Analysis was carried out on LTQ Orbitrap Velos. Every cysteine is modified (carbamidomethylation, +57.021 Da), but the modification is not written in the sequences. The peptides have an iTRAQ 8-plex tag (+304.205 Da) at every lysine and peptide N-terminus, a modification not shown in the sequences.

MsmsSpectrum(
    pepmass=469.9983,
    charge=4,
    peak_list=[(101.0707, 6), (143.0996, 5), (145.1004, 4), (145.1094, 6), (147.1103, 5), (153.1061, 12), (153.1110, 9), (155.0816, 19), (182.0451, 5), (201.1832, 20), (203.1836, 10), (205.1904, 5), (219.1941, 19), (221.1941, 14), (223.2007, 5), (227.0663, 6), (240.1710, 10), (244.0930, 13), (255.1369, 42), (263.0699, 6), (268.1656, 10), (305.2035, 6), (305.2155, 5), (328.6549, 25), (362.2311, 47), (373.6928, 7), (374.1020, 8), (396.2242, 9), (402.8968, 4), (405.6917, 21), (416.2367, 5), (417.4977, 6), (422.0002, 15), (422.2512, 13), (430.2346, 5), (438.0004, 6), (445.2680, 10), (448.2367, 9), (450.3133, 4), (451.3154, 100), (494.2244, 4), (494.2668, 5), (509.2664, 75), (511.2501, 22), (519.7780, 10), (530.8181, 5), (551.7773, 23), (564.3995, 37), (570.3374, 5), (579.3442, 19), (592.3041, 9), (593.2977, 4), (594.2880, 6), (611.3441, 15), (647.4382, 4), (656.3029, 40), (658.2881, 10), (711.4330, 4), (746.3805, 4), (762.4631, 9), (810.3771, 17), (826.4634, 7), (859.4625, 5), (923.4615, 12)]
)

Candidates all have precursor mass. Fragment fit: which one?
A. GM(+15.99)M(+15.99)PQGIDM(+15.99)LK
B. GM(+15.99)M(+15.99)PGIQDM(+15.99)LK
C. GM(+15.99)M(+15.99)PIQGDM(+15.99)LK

Pick B, GM(+15.99)M(+15.99)PGIQDM(+15.99)LK.

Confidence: very strong, 99%
Fragment ions:
  451.3154 y1
  564.3995 y2
  711.4330 y3
  826.4634 y4
  611.3441 y8++
  362.2311 b1
  509.2664 b2
  656.3029 b3
  810.3771 b5
  923.4615 b6
  647.4382 y3-CH4SO
  762.4631 y4-CH4SO
  579.3442 y8-CH4SO++
  445.2680 b2-CH4SO
  592.3041 b3-CH4SO
  746.3805 b5-CH4SO
  859.4625 b6-CH4SO
  155.0816 internal PG
  244.0930 internal QD
  263.0699 internal DM(+15.99)
  268.1656 internal PGI
  396.2242 internal PGIQ
  511.2501 internal PGIQD
  658.2881 internal PGIQDM(+15.99)
  101.0707 Imm-Q
  305.2155 cleaved tag
  593.2977 b3-CH4SO M+1